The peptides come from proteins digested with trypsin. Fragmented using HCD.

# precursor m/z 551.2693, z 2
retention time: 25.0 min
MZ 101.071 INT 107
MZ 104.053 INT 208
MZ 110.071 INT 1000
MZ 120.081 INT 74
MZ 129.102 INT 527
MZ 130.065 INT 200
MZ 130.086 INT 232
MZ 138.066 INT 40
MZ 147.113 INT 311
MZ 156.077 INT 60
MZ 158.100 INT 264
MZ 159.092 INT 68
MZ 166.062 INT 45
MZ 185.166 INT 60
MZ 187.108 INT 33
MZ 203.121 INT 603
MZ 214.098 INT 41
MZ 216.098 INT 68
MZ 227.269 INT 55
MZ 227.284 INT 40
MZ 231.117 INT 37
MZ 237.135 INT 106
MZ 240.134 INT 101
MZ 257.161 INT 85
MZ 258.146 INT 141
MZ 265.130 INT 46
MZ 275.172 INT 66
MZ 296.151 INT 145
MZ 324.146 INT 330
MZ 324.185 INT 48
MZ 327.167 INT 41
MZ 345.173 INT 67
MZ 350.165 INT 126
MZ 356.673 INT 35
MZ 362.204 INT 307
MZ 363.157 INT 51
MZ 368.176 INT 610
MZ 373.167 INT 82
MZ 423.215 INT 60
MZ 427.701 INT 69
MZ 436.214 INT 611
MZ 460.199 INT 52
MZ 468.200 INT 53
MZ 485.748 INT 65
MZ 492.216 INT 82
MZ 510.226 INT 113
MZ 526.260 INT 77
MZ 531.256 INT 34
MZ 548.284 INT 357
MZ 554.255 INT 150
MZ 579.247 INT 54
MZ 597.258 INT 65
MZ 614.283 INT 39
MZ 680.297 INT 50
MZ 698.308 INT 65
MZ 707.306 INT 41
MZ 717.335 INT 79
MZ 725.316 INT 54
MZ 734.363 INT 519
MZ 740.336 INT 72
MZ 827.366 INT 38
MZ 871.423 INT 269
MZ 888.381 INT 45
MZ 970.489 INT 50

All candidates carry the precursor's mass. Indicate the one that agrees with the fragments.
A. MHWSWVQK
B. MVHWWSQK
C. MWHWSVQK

B fits best.

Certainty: very high
Fragment matches:
immonium Q 101.07
immonium M 104.05
immonium H 110.07
y1-H2O 129.10
y1-NH3 130.09
y1 147.11
immonium W 159.09
a2 203.12
internal SQ 216.10
b2 231.12
internal VH 237.14
y2-H2O 257.16
y2-NH3 258.15
y2 275.17
internal HW-CO 296.15
internal HW 324.15
internal WW-CO 345.17
b3-H2O 350.17
y3 362.20
b3 368.18
internal WW 373.17
internal VHW 423.22
y6-NH3++ 427.70
y6++ 436.21
internal WWS 460.20
y7++ 485.75
internal HWW 510.23
a4 526.26
y4-NH3 531.26
y4 548.28
b4 554.26
internal HWWS 597.26
y5-NH3 717.34
y5 734.36
b5 740.34
b6 827.37
y6 871.42
y7 970.49